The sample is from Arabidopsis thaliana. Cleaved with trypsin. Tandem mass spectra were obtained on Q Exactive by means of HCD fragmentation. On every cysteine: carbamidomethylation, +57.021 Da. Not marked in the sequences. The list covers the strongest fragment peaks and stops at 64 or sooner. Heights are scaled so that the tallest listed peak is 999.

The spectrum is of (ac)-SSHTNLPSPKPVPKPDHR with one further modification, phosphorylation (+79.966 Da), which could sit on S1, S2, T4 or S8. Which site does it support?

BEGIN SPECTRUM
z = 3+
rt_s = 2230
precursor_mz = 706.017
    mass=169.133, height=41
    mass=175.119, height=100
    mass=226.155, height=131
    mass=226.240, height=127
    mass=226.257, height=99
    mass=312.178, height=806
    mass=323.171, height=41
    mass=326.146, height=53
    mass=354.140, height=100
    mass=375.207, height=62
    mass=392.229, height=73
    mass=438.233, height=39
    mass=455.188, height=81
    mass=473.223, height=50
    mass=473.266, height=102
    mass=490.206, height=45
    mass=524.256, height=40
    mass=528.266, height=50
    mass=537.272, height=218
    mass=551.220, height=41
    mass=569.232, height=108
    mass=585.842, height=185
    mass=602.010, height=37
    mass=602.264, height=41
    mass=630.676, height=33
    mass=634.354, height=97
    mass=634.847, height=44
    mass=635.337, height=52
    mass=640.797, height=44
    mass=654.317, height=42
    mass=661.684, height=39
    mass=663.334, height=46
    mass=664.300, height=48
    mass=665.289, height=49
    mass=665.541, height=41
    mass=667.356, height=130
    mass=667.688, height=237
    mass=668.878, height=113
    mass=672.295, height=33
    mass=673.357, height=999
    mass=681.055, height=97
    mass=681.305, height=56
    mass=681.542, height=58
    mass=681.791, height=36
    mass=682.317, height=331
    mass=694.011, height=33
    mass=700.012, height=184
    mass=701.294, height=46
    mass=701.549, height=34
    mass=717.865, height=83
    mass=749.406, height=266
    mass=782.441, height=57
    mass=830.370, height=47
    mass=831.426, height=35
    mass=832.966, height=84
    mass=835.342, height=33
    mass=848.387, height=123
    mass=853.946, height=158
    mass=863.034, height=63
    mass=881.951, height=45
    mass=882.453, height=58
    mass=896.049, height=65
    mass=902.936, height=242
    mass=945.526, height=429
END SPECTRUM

Modification at S8 explains b5 at 569.232, b6 at 682.317 and y12++ at 717.865; modification at T4 does not. Take b3 at 354.140, b5 at 569.232 and b6 at 682.317: this evidence fits S8 and not S2. S8 accounts for b3 at 354.140, b5 at 569.232 and b6 at 682.317, which S1 cannot do. The site of modification is S8; the peptide is (ac)-SSHTNLPS(ph)PKPVPKPDHR.

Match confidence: 0.99
Matched peaks: y1 at 175.119, int. PK at 226.155, y2 at 312.178, a3 at 326.146, b3 at 354.140, y6++ at 375.207, int. PKPD at 438.233, b4 at 455.188, b9-H3PO4++ at 473.223, y8++ at 473.266, int. PS(ph)PK at 490.206, y4 at 524.256, b10-H3PO4++ at 537.272, b5-H2O at 551.220, b5 at 569.232, y10++ at 585.842, int. PVPKPD at 634.354, a6 at 654.317, b6-H2O at 664.300, b6-NH3 at 665.289, y12-H3PO4++ at 668.878, parent-H3PO4+++ at 673.357, b6 at 682.317, parent-H2O+++ at 700.012, y12++ at 717.865, y6 at 749.406, y14-H3PO4++ at 782.441, y14++ at 831.426, y15-H3PO4++ at 832.966, b8-H3PO4 at 848.387, b16-H3PO4++ at 853.946, y15++ at 881.951, y15++ iso1 at 882.453, b16++ at 902.936, y8 at 945.526